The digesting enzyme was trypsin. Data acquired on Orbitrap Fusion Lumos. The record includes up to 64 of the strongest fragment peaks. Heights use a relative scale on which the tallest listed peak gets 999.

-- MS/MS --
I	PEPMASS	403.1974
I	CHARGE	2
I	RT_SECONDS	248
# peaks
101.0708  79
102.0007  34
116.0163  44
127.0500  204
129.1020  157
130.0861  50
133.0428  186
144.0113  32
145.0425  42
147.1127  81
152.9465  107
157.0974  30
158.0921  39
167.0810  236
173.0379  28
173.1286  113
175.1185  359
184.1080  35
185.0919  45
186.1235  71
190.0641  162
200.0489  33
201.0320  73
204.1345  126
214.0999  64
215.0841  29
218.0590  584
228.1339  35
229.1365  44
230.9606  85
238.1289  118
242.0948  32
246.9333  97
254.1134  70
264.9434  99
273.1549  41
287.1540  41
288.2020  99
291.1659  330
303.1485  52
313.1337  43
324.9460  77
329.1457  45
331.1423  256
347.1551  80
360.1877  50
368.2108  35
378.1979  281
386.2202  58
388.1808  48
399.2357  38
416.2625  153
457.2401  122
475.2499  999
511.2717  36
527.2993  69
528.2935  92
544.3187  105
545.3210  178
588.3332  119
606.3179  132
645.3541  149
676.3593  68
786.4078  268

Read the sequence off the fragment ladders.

For precursor m/z 403.1974 and charge 2+: neutral mass 804.380 Da.

y ions in order from the C-terminus, measured from water plus a proton (19.018):
y1 147.1127: +128.0949 = K
y2 204.1345: +57.0218 = G
y3 291.1659: +87.0314 = S
y4 378.1979: +87.0320 = S
y5 475.2499: +97.0520 = P
y6 588.3332: +113.0833 = L/I
y7 645.3541: +57.0209 = G
Interval from the last y ion to the full peptide (MH+): 160.03 = C(+57.02)

The b ladder begins at 1.007 (a proton) and is read from the N-terminus:
b2 218.0590: +217.0517 = a gap that fits C(+57.02) + G (order open)
b3 331.1423: +113.0833 = L/I

Matched to C(cam)GLPSSGK, 804.380 Da calc. Note that the steps do not separate L from I.

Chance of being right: 0.99
Peak labels: 475.2499 [y5]; 218.0590 [b2]; 291.1659 [y3]; 378.1979 [y4]; 331.1423 [b3]; 167.0810 [internal-PS-H2O]; 133.0428 [a1]; 190.0641 [a2]; 129.1020 [y1-H2O]; 645.3541 [y7]; 204.1345 [y2]; 457.2401 [y5-H2O]; 588.3332 [y6]; 238.1289 [y5++]; 147.1127 [y1]; 186.1235 [y2-H2O]; 303.1485 [a3]; 130.0861 [y1-NH3]; 360.1877 [y4-H2O]; 185.0919 [internal-PS]; 329.1457 [internal-PSSG]; 313.1337 [b3-H2O]; 273.1549 [y3-H2O]; 200.0489 [b2-H2O]; 157.0974 [internal-PS-CO]